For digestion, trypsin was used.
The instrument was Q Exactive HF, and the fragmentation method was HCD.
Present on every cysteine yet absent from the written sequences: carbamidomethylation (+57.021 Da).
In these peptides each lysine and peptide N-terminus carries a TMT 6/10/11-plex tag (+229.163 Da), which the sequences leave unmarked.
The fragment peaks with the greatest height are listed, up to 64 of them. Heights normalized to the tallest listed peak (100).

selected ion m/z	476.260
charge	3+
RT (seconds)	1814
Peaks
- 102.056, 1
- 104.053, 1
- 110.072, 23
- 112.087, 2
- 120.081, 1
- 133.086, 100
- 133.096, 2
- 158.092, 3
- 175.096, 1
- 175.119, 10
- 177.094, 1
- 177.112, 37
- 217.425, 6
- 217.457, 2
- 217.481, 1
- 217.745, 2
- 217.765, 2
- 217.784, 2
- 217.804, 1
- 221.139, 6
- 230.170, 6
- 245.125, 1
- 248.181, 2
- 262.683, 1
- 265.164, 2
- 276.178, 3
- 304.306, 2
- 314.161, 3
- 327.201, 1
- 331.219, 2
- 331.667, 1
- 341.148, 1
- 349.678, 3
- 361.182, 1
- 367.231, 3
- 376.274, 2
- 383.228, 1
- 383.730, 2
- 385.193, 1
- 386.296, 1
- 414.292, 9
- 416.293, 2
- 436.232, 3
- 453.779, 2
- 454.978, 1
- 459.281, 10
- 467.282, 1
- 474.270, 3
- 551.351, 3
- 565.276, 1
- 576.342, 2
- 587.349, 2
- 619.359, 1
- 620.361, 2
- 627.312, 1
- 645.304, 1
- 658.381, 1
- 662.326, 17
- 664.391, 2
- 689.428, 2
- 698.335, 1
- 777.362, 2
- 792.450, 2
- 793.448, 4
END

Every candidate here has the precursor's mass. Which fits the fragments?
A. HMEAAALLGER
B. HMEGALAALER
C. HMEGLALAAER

HMEAAALLGER, listed as A. Matches among the b and y ions: 10 for A, 4 for B and 4 for C.

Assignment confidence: 0.90
Explained peaks: {"E immonium": 102.056, "M immonium": 104.053, "H immonium": 110.072, "R-NH3 immonium": 112.087, "y1-NH3": 158.092, "y1": 175.119, "whole tag": 230.170, "b3++": 314.161, "b4++": 349.678, "y3": 361.182, "b1": 367.231, "b5++": 385.193, "y4": 474.270, "y5": 587.349, "b3": 627.312, "y6": 658.381}